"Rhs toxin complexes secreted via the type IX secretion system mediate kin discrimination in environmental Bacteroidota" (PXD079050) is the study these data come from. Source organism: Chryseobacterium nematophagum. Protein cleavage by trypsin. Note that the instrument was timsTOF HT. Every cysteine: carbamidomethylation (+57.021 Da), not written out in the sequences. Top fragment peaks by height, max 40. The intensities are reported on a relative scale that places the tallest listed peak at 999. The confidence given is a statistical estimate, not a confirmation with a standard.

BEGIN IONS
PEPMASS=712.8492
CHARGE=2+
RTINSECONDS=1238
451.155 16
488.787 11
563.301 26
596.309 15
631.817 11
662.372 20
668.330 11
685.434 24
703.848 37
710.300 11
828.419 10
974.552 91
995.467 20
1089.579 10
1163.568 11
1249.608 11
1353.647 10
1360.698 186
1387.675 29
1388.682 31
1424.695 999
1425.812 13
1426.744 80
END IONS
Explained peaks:
m/z 563.30: y5
m/z 662.37: y6 +V
m/z 974.55: y9 +PSK
m/z 1089.58: y10 +D
m/z 451.16: b4
m/z 1163.57: b11
m/z 703.85: parent-18^2
m/z 1424.70: parent
Match: M[Oxidation]STDPSKVSTIDK (90%)
Molecular formula: C58H101N15O24S | Monoisotopic mass: 1423.6865 Da | Measured neutral mass: 1423.684 Da | Residues whose order the peaks leave open: M1-T3, P5-K7, S9-I11, D12-K13